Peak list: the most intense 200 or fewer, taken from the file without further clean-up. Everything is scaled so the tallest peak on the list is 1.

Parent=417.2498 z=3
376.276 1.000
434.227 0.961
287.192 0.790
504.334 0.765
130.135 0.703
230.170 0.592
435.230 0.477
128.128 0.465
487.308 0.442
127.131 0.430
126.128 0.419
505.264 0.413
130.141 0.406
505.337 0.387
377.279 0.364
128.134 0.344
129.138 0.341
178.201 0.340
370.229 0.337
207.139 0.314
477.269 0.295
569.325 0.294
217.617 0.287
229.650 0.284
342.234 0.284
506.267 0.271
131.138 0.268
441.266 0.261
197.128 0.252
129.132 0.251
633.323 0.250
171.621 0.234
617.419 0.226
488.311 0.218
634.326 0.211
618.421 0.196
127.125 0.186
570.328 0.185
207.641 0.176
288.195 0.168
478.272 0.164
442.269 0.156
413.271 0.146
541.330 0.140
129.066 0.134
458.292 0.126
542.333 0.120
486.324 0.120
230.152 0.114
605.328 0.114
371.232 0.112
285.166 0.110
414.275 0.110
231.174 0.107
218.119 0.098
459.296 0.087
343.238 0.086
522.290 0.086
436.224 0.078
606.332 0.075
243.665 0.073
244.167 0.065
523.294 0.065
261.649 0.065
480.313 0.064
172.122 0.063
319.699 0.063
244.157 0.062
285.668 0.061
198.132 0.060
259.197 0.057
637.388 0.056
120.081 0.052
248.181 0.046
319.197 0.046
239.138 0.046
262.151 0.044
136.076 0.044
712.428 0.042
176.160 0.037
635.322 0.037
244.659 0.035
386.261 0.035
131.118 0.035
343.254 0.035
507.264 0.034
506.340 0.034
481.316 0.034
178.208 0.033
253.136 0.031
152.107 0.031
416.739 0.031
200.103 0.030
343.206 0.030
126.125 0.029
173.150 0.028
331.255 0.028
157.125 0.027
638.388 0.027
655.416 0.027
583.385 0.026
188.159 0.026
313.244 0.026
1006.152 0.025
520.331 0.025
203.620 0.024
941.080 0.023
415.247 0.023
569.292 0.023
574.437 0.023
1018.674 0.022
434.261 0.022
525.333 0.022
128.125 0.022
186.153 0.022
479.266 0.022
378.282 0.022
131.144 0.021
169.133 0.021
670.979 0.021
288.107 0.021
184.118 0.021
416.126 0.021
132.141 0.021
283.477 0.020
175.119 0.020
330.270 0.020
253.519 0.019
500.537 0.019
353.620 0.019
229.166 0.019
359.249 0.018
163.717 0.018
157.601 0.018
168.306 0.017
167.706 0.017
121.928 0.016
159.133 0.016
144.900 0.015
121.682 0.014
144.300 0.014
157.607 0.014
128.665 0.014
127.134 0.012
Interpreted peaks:
376.276	y1
434.227	b2
287.192	b1
504.334	y2
130.135	tag reporter
230.170	tag ion
435.230	b2 iso1
128.128	tag reporter
487.308	y2-NH3
127.131	tag reporter
126.128	tag reporter
505.264	b3
130.141	tag reporter
505.337	y2 iso1
377.279	y1 iso1
128.134	tag reporter
129.138	tag reporter
370.229	b2-CH4SO
477.269	a3
569.325	b4-CH4SO
506.267	b3 iso1
131.138	tag reporter
441.266	b3-CH4SO
129.132	tag reporter
633.323	b4
617.419	y3
488.311	y2-NH3 iso1
634.326	b4 iso1
127.125	tag reporter
570.328	b4-CH4SO iso1
288.195	b1 iso1
478.272	a3 iso1
442.269	b3-CH4SO iso1
486.324	y2-H2O
605.328	a4
371.232	b2-CH4SO iso1
231.174	tag ion iso1
606.332	a4 iso1
244.157	y2-NH3 2+
259.197	a1
244.659	y2-NH3 2+ iso1
506.340	y2 iso2
200.103	int AQ
126.125	tag reporter
128.125	tag reporter
378.282	y1 iso2
131.144	tag reporter
132.141	tag reporter iso1
359.249	y1-NH3
127.134	tag reporter
Sequence: (tmt)-GM(ox)AQIQK(tmt) [near certain]
Theoretical neutral mass: 1248.7266 Da
Matched intensity: 70%
Bond coverage: 6 of 6
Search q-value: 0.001

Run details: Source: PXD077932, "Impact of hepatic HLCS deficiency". The sample originates from Mus musculus. Sample details: run type: fraction series; material: liver; genotype: Hlcs floxed; time: 24 h fasted; tmt mix: eGFP-injected control and iCre-injected Hlcs liver knockout; fraction: 2. The digestion used trypsin. Note that the data were acquired on Orbitrap Fusion Lumos with HCD fragmentation.